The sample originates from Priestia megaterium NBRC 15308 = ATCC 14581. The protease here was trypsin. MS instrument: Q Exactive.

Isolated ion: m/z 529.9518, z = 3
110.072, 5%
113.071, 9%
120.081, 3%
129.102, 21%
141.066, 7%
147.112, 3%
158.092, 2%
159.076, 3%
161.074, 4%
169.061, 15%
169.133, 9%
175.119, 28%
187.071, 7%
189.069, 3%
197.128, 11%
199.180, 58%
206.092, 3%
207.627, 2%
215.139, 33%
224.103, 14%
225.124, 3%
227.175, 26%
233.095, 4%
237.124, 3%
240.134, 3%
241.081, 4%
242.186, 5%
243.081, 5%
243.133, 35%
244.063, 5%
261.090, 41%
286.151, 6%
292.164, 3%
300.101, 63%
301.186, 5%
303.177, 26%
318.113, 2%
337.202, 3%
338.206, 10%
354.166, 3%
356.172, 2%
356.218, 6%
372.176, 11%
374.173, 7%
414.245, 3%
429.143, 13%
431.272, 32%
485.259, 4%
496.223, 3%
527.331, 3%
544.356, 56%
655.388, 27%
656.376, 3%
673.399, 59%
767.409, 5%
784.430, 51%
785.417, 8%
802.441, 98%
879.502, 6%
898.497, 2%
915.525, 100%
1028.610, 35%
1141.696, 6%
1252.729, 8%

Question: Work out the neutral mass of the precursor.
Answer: Applying (m/z − 1.00728) × 3 yields 1586.834 Da.

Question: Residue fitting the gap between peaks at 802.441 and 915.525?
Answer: They sit 113.084 apart, and that matches leucine or isoleucine (L/I) (residue mass 113.084).

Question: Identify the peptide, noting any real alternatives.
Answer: EGMELLLEELKQR (confidence 99%)

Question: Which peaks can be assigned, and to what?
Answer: y1 +R (175.119); y2 +Q (303.177); y3 +K (431.272); y4 +L (544.356); y5 +E (673.399); y5 2+ (337.202); y6 +E (802.441); y7 +L (915.525); y8 +L (1028.610); y9 +L (1141.696); b2 +EG (187.071); b3 +M (318.113); y1-NH3 (158.092); y2-NH3 (286.151); y3-NH3 (414.245); y3-NH3 2+ (207.627); y4-NH3 (527.331); y5-H2O (655.388); y5-NH3 (656.376); y6-H2O (784.430); y6-NH3 (785.417); y7-NH3 (898.497); y10-H2O (1252.729); b2-H2O (169.061); b3-H2O (300.101); b4-H2O (429.143); a2 (159.076); int. GM-CO (161.074); int. GM (189.069); int. LL-CO (199.180); int. EL-CO (215.139); int. EL-H2O (225.124); int. LL (227.175); int. ME-CO (233.095); int. LK (242.186); int. ME-H2O (243.081); int. EL (243.133); int. ME (261.090); int. ELL-H2O (338.206); int. LEE-H2O (354.166); int. ELL (356.218); int. LEE (372.176); int. MEL (374.173); int. LLEE (485.259)

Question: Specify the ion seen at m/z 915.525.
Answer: The peak at m/z 915.525 is y7: the last 7 residues (LEELKQR), charge 1+.

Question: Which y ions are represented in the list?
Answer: y1, y2, y3, y4, y5, y6, y7, y8 and y9.

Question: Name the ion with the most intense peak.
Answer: Identity of m/z 915.525: y7 - the last 7 residues (LEELKQR), charge 1+.

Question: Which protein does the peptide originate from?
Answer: Transcriptional regulator, AbrB family domain protein (BG04_5566, A0A0B6ASG3), residues 77 to 89.